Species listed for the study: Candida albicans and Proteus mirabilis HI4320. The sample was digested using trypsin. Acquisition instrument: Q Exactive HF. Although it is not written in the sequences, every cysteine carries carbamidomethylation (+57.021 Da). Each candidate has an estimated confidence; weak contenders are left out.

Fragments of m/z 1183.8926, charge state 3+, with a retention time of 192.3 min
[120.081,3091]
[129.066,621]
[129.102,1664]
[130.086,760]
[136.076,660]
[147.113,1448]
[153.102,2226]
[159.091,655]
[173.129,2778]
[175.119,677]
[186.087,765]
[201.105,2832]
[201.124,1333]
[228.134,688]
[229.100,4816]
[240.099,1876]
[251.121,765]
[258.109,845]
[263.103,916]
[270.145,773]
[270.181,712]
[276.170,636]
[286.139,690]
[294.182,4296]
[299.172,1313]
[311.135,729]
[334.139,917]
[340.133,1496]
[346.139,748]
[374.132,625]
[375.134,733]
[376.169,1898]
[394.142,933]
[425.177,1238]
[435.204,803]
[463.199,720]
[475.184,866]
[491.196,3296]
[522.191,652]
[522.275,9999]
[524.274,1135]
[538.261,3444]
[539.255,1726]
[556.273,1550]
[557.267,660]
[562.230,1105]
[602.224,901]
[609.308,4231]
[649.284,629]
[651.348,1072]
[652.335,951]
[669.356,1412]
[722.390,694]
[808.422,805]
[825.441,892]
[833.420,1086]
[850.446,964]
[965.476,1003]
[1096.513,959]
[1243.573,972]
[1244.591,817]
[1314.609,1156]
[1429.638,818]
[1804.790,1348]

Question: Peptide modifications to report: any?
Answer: No, none.

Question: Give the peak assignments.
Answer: y1 +K = 147.113, y2 +F = 294.182, y4 +PM = 522.275, y5 +S = 609.308, y6 +L = 722.390, y7 +Q = 850.446, y8 +D = 965.476, y9 +M = 1096.513, y10 +F = 1243.573, y11 +A = 1314.609, y12 +D = 1429.638, y15 +PMF = 1804.790, b2 +EQ = 258.109, b5 +ANL = 556.273, b6 +L = 669.356, b8 +GV = 825.441, y1-H2O = 129.102, y1-NH3 = 130.086, y2-H2O = 276.170, y7-NH3 = 833.420, b2-H2O = 240.099, b3-H2O = 311.135, b4-H2O = 425.177, b5-H2O = 538.261, b5-NH3 = 539.255, b6-H2O = 651.348, b6-NH3 = 652.335, b8-NH3 = 808.422, int(TV-CO) = 173.129, int(AN) = 186.087, int(PM-CO) = 201.105, int(TV) = 201.124, int(NL) = 228.134, int(PM) = 229.100, int(FD) = 263.103, int(LGV) = 270.181, int(GVE) = 286.139, int(ANL) = 299.172, int(FDA) = 334.139, int(MDQ) = 375.134, int(PMF) = 376.169, int(MFD) = 394.142, int(SPMF) = 463.199, int(PMFD) = 491.196, int(PMFDA) = 562.230, immonium F = 120.081

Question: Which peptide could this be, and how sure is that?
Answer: EQANLLGVEFDTVSIEPMFDAFMDQLSPMFK, probability 99%

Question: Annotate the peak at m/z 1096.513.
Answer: m/z 1096.513: y9, the last 9 residues (MDQLSPMFK), charge 1+.